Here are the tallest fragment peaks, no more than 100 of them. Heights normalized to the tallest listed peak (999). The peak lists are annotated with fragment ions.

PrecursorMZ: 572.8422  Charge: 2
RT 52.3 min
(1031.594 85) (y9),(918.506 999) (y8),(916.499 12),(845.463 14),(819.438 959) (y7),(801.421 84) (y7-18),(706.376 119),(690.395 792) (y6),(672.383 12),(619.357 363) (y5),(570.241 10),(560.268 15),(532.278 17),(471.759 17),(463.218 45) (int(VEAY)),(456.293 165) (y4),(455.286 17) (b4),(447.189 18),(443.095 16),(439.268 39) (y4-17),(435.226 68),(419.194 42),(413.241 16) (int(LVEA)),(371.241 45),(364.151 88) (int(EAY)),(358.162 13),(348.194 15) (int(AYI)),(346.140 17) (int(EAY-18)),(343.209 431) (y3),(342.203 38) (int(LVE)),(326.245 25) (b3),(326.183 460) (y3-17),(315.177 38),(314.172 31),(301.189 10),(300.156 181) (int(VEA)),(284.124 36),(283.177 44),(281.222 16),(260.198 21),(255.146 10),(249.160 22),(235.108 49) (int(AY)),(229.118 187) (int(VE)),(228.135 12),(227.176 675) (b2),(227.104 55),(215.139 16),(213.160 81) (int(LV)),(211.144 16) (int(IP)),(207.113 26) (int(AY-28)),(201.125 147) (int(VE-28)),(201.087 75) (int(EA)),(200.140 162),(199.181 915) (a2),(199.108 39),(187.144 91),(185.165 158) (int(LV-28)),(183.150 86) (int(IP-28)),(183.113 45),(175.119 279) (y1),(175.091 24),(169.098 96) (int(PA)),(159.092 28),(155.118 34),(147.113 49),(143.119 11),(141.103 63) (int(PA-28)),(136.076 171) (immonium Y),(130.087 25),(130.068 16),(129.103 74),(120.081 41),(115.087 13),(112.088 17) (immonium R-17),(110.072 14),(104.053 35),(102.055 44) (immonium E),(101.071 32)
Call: ILVEAYIPAR
Posterior probability: 99%
PTMs: none
Formula: C54H89N13O14
Calculated mass: 1143.6652 Da
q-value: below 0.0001
Protein: D-alanine--D-alanine ligase (ddl, A0A0B7GXS3)
Neutral mass: 1143.670 Da
Residues the ladder does not order: P8-A9

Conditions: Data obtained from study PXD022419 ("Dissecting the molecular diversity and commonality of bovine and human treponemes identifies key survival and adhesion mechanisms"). Sample conditions: material: cell pellet. The protease used was trypsin. Instrument = Q Exactive.